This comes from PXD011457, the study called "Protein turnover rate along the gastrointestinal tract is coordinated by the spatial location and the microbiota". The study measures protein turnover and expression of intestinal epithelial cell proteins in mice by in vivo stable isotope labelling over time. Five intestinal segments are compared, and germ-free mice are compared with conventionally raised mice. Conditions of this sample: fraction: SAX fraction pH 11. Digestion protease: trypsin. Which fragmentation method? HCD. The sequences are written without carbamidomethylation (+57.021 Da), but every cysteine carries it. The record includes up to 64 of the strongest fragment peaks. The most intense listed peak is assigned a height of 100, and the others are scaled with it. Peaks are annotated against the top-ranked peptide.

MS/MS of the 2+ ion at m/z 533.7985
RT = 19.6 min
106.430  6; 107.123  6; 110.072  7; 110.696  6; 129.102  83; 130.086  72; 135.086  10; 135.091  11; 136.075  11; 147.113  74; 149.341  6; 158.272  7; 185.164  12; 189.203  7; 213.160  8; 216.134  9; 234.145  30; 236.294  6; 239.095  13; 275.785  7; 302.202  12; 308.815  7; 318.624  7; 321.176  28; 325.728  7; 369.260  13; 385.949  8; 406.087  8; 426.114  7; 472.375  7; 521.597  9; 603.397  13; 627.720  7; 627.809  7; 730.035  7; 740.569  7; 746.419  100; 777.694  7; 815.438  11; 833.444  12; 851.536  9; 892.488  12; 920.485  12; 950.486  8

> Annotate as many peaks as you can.
129.102: y(1)-H2O | 130.086: y(1)-NH3 | 136.075: imm Y | 147.113: y(1) | 185.164: a(2) | 213.160: b(2) | 216.134: y(2)-H2O | 234.145: y(2) | 321.176: y(3) | 369.260: b(3) | 746.419: b(6) | 815.438: b(7)-H2O | 833.444: b(7) | 892.488: a(8) | 920.485: b(8) | 950.486: y(8)-NH3

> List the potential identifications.
VLRYVDSSK (0.99)

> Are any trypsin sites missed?
Missed cleavages: 1; C-terminal to R3.

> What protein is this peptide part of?
Peptidyl-prolyl cis-trans isomerase D (Ppid, Q9CR16), residues 249 to 257.

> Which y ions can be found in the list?
y1, y2 and y3.

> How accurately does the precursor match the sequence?
Error in ppm: +0.6 (calculated m/z 533.7982).